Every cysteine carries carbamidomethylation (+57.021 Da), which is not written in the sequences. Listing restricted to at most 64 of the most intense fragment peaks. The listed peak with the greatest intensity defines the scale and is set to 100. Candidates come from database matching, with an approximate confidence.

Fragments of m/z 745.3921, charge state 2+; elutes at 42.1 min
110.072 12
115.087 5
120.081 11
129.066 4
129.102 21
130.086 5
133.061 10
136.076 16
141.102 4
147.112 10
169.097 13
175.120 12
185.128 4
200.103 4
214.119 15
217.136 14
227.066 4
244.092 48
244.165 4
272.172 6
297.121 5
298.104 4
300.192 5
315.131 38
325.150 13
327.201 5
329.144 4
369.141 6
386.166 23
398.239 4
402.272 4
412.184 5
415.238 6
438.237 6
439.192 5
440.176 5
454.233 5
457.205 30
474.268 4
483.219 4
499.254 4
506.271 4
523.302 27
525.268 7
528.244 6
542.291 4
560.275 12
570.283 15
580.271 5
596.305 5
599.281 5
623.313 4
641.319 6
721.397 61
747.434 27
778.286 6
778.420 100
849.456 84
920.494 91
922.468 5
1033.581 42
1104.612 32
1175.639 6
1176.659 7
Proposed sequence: DQAAALAAGPTPPGPR
P(correct): 99%
Elemental formula: C64H104N20O21
Monoisotopic mass: 1488.7685 Da
Precursor mass error: +0.8 ppm
Explained intensity: 72%
Bond coverage: 11 of 15
Source protein: Protein lyl-1 (LYL1, P12980)
Taxon: Homo sapiens
Order not shown by the fragments: D1-Q2, P10-T11, P12-G14
Fragment ions: 778.42: y8, 920.49: y10, 849.46: y9, 721.40: y7, 244.09: b2, 1033.58: y11, 315.13: b3, 1104.61: y12, 457.21: b5, 523.30: y5, 386.17: b4, 214.12: int. AAA, 570.28: b6, 175.12: y1, 1175.64: y13, 369.14: b4-NH3, 641.32: b7, 272.17: y2, 439.19: b5-H2O, 327.20: int. AAAL, 440.18: b5-NH3, 297.12: b3-H2O, 506.27: y5-NH3, 623.31: b7-H2O, 298.10: b3-NH3, 227.07: b2-NH3, 185.13: int. AL, 200.10: int. QA, 542.29: a6, 129.07: int. AG

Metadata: Sample source (organism): Homo sapiens. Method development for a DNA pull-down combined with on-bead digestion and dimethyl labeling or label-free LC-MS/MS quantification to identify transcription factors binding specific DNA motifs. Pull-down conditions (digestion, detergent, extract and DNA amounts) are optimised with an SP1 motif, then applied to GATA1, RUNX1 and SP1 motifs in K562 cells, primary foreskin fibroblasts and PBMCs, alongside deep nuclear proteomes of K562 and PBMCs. Conditions of this sample: method: label-free. Proteolytic enzyme: trypsin. Ion dissociation was performed by HCD.